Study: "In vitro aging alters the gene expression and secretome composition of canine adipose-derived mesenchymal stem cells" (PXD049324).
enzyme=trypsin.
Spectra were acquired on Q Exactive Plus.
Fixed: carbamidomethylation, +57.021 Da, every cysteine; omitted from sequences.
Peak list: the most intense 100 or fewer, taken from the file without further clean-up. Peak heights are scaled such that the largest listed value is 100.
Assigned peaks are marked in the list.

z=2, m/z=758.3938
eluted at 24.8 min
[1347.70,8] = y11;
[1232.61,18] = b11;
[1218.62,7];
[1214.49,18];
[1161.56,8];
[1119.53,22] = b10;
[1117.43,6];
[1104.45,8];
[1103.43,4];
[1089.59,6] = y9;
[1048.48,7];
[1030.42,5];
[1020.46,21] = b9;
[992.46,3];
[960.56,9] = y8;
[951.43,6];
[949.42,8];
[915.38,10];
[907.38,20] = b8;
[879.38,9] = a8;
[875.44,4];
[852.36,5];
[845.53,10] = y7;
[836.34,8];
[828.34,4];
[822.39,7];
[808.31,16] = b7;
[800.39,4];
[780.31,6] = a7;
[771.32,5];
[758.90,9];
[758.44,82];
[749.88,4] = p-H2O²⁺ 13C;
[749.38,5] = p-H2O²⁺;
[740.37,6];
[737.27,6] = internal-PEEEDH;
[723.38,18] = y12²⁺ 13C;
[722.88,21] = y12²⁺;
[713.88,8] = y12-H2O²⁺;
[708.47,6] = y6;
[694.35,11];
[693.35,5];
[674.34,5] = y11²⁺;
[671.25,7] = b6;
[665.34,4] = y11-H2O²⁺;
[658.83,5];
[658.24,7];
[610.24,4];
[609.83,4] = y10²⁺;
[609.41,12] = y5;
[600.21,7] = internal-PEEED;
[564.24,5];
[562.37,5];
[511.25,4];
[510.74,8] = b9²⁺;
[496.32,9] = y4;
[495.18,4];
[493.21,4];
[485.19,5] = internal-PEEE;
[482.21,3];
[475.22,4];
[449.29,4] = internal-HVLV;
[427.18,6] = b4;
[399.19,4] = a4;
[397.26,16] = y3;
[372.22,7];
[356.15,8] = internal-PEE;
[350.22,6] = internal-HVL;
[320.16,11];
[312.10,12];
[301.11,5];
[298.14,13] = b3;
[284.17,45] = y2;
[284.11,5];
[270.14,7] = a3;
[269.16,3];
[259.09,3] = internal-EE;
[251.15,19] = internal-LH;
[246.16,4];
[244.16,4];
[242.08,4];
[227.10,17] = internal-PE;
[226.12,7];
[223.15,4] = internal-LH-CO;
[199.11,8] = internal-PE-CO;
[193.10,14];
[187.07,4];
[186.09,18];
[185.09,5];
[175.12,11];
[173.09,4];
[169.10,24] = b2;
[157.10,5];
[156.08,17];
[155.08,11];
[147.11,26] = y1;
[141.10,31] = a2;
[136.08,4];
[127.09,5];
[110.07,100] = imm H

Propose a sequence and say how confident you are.
APEEEDHVLVLHK
Estimated confidence: almost certain

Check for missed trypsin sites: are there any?
It has none.

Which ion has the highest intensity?
The peak at m/z 110.07 belongs to imm H, i.e. the immonium ion of histidine.

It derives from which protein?
Protein disulfide-isomerase (P4HB, A0A8C0RUF5), residues 21 to 33.

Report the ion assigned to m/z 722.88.
That's y12²⁺ at m/z 722.88, in other words the last 12 residues (PEEEDHVLVLHK), charge 2+.